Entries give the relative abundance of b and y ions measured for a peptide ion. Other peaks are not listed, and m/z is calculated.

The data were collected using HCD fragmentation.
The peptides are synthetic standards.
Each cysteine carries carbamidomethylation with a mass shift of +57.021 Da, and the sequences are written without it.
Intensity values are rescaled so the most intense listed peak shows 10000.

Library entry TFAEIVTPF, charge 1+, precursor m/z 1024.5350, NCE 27
> MZ=166.086, I=170, label=y(1)+
> MZ=249.123, I=1508, label=b(2)+
> MZ=263.139, I=4102, label=y(2)+
> MZ=320.160, I=2074, label=b(3)+
> MZ=364.187, I=3862, label=y(3)+
> MZ=449.203, I=10000, label=b(4)+
> MZ=463.255, I=205, label=y(4)+
> MZ=562.287, I=7310, label=b(5)+
> MZ=576.339, I=155, label=y(5)+
> MZ=661.356, I=4460, label=b(6)+
> MZ=762.403, I=3760, label=b(7)+
> MZ=859.456, I=212, label=b(8)+

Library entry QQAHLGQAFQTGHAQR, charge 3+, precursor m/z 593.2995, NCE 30
> MZ=175.119, I=1313, label=y(1)+
> MZ=256.140, I=1705, label=y(4)++
> MZ=257.124, I=1061, label=b(2)+
> MZ=284.651, I=857, label=y(5)++
> MZ=303.178, I=1124, label=y(2)+
> MZ=328.162, I=411, label=b(3)+
> MZ=335.175, I=2556, label=y(6)++
> MZ=374.215, I=2386, label=y(3)+
> MZ=382.196, I=342, label=b(7)++
> MZ=399.204, I=876, label=y(7)++
> MZ=417.714, I=1371, label=b(8)++
> MZ=472.738, I=1941, label=y(8)++
> MZ=508.257, I=1439, label=y(9)++
> MZ=511.274, I=2886, label=y(4)+
> MZ=568.295, I=7163, label=y(5)+
> MZ=572.286, I=403, label=y(10)++
> MZ=578.305, I=416, label=b(5)+
> MZ=600.797, I=4009, label=y(11)++
> MZ=635.326, I=1127, label=b(6)+
> MZ=657.339, I=3552, label=y(12)++
> MZ=669.343, I=10000, label=y(6)+
> MZ=725.869, I=2920, label=y(13)++
> MZ=761.387, I=3706, label=y(14)++
> MZ=763.385, I=497, label=b(7)+
> MZ=797.401, I=4995, label=y(7)+
> MZ=802.390, I=389, label=b(15)++
> MZ=834.422, I=1869, label=b(8)+
> MZ=944.470, I=2517, label=y(8)+
> MZ=981.490, I=955, label=b(9)+
> MZ=1015.507, I=1477, label=y(9)+
> MZ=1200.587, I=1260, label=y(11)+

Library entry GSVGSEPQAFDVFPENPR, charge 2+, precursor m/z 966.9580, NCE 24
> MZ=175.119, I=781, label=y(1)+
> MZ=272.172, I=3564, label=y(2)+
> MZ=301.151, I=707, label=b(4)+
> MZ=386.215, I=942, label=y(3)+
> MZ=388.183, I=539, label=b(5)+
> MZ=517.225, I=1711, label=b(6)+
> MZ=612.310, I=10000, label=y(5)+
> MZ=708.849, I=6216, label=y(12)++
> MZ=759.378, I=4250, label=y(6)+
> MZ=813.374, I=911, label=b(9)+
> MZ=858.447, I=1030, label=y(7)+
> MZ=894.931, I=636, label=y(16)++
> MZ=960.442, I=1365, label=b(10)+
> MZ=973.474, I=2194, label=y(8)+
> MZ=1120.542, I=2279, label=y(9)+
> MZ=1174.537, I=793, label=b(12)+
> MZ=1191.579, I=2360, label=y(10)+
> MZ=1321.606, I=1542, label=b(13)+
> MZ=1416.691, I=8564, label=y(12)+

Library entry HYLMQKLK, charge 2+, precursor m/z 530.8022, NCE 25
> MZ=147.113, I=2683, label=y(1)+
> MZ=260.197, I=2034, label=y(2)+
> MZ=273.131, I=4075, label=b(4)++
> MZ=301.130, I=9097, label=b(2)+
> MZ=414.214, I=1774, label=b(3)+
> MZ=457.749, I=3105, label=b(7)++
> MZ=462.273, I=1613, label=y(7)++
> MZ=516.350, I=425, label=y(4)+
> MZ=647.391, I=2130, label=y(5)+
> MZ=673.313, I=1531, label=b(5)+
> MZ=760.475, I=10000, label=y(6)+
> MZ=801.408, I=1945, label=b(6)+
> MZ=914.492, I=2502, label=b(7)+
> MZ=923.538, I=7412, label=y(7)+